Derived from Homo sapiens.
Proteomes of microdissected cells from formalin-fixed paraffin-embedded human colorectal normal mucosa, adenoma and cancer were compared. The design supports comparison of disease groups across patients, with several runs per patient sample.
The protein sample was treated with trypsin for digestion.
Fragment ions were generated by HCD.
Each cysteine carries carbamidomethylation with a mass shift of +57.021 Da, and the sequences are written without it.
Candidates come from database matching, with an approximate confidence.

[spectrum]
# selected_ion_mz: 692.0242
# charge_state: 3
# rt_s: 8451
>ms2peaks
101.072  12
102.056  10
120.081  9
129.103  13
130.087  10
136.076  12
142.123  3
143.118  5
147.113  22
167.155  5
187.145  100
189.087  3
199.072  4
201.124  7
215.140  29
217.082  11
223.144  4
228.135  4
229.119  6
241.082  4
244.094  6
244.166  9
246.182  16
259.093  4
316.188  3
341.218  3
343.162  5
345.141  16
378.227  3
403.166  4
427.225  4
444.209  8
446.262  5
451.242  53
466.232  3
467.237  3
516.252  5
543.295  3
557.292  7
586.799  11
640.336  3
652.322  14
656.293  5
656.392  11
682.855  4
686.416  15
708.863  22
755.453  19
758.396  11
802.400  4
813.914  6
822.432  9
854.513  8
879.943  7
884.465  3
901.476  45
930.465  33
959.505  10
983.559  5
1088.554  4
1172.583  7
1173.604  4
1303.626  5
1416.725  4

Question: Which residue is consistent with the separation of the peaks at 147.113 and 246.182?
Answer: Gap 99.069: valine (V), residue mass 99.068.

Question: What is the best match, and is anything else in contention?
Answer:
#1 TITDQVLMGVDPRGESEVK (confident, 99%)

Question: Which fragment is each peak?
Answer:
m/z 101.072: imm(Q)
m/z 102.056: imm(E)
m/z 129.103: y1-H2O
m/z 130.087: y1-NH3
m/z 147.113: y1
m/z 187.145: a2
m/z 189.087: int TD-CO
m/z 199.072: int TD-H2O
m/z 201.124: int EV-CO
m/z 215.140: b2
m/z 217.082: int TD
m/z 228.135: int QV
m/z 229.119: int EV
m/z 244.094: int DQ
m/z 246.182: y2
m/z 316.188: b3
m/z 341.218: int QVL
m/z 343.162: int DQV
m/z 345.141: int TDQ
m/z 403.166: int MGVD
m/z 444.209: int TDQV
m/z 451.242: y8^2
m/z 586.799: y11^2
m/z 640.336: b6-H2O
m/z 652.322: y12^2
m/z 708.863: y13^2
m/z 758.396: y14^2
m/z 813.914: y15-NH3^2
m/z 822.432: y15^2
m/z 879.943: y16^2
m/z 884.465: b8-H2O
m/z 901.476: y8
m/z 930.465: y17^2
m/z 1172.583: y11
m/z 1303.626: y12
m/z 1416.725: y13

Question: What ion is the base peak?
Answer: The ion a2 gives the peak at m/z 187.145; it corresponds to the first 2 residues (TI), charge 1+, minus CO.

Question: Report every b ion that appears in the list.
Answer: b2 and b3.

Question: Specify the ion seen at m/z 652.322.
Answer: The ion at m/z 652.322 is y12^2, corresponding to the last 12 residues (MGVDPRGESEVK), charge 2+.